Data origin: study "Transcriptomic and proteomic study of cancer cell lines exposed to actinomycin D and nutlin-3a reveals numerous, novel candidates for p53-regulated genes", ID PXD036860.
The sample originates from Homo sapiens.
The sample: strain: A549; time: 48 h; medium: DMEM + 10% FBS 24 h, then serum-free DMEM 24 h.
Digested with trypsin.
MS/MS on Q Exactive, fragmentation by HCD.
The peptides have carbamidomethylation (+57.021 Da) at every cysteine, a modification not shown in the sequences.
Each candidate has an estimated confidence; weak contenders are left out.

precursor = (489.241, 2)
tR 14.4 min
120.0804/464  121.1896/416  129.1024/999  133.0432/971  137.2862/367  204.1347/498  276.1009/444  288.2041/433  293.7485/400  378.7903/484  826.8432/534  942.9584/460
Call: KQEEQMGK
Confidence: tentative
Fragment annotation: y2 204.1347 | y1-18 129.1024